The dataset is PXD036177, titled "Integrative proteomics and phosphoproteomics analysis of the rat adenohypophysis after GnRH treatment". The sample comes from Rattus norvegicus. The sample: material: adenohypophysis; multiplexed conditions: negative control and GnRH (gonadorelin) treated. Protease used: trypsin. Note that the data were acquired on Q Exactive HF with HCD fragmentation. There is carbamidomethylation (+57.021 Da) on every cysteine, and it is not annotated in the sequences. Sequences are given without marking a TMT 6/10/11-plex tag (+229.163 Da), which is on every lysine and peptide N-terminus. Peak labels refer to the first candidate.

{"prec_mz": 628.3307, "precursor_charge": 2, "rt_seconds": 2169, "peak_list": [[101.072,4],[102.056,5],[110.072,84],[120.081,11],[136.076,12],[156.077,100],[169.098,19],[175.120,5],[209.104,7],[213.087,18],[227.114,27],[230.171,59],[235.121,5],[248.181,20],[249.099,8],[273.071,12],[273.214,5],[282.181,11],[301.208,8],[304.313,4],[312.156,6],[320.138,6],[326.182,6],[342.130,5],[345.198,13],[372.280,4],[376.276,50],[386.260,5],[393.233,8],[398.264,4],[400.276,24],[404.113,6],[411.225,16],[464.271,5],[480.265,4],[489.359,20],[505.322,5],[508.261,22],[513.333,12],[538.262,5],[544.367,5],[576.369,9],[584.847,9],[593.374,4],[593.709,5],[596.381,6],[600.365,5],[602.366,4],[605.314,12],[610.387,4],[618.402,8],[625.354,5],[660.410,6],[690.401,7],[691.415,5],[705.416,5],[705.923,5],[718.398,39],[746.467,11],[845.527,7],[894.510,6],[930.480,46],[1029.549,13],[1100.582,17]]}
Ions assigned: y1 +H 156.077, y2 +A 227.114, y3 +V 326.182, y5 +PD 538.262, b1 +D 345.198, b2 +Y 508.261, b3 +P 605.314, b4 +L 718.398, b6 +PD 930.480, b7 +V 1029.549, b8 +A 1100.582, y2-H2O 209.104, a2 480.265, a4 690.401, int(PD) 213.087, int(PDV) 312.156, H immonium 110.072, Y immonium 136.076, cleaved tag 230.171
Putative peptide: DYPLPDVAH
Probability correct: 0.99
Mods: only the fixed ones | Backbone bonds with an ion: 7 of 8 | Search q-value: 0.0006 | From protein: Cytochrome c oxidase subunit 4 isoform 1, mitochondrial (Cox4i1, P10888) | Protein positions: 43-51 | Protein's organism: Rattus norvegicus | Observed mass: 1254.647 Da | Peptide ends: one end was not made by the enzyme